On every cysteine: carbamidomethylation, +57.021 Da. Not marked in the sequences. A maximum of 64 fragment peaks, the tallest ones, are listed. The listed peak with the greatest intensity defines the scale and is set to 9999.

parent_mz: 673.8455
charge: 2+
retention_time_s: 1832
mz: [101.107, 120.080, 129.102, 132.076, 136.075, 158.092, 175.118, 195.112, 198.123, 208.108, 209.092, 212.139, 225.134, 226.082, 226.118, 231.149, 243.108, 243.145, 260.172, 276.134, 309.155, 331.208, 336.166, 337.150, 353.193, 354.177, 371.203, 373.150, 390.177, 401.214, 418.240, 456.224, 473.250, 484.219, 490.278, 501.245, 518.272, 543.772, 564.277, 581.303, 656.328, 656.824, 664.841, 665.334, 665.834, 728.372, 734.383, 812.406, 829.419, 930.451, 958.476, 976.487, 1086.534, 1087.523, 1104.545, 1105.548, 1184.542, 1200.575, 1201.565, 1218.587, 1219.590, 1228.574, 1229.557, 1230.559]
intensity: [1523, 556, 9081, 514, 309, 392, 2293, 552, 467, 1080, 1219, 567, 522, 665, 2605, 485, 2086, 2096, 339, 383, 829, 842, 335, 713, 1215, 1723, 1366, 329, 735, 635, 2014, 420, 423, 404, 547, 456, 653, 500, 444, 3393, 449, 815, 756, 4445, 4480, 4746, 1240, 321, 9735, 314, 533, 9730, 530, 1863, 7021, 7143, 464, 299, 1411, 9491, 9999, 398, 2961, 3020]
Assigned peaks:
- 101.107: a1
- 120.080: Imm-F
- 136.075: Imm-Y
- 158.092: y1-NH3
- 175.118: y1
- 225.134: b2-H2O
- 226.118: b2-NH3
- 243.108: internal-NQ
- 243.145: b2
- 276.134: internal-QF
- 331.208: y3
- 353.193: b3-H2O
- 354.177: b3-NH3
- 371.203: b3
- 390.177: internal-NQF
- 401.214: y4-NH3
- 418.240: y4
- 456.224: b7-H2O^2
- 490.278: a4
- 501.245: b4-NH3
- 518.272: b4
- 543.772: y9-H2O^2
- 564.277: y5-NH3
- 581.303: y5
- 664.841: precursor-H2O^2
- 665.334: precursor-NH3^2
- 665.834: precursor-NH3^2 iso1
- 728.372: y6
- 829.419: y7
- 958.476: y8-H2O
- 976.487: y8
- 1086.534: y9-H2O
- 1087.523: y9-NH3
- 1104.545: y9
- 1105.548: y9 iso1
- 1200.575: y10-H2O
- 1201.565: y10-NH3
- 1218.587: y10
- 1219.590: y10 iso1
Suggested sequence: KNQFTFYSGVR (confident)
Formula: C62H91N17O17; Monoisotopic mass: 1345.6779 Da; Precursor mass error: -1.1 ppm; Bond coverage: 9 of 10

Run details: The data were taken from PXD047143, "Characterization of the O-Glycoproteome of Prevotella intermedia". The sample is from Prevotella intermedia ATCC 25611 = DSM 20706. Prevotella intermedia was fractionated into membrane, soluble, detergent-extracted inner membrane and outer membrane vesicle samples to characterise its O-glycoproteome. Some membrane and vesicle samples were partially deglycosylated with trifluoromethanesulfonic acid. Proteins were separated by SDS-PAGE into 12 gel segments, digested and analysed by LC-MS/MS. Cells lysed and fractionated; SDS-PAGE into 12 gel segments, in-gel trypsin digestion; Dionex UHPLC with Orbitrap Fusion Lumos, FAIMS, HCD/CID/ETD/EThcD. The sample: strain: ATCC 25611. The protease used was trypsin. Run on Orbitrap Fusion Lumos.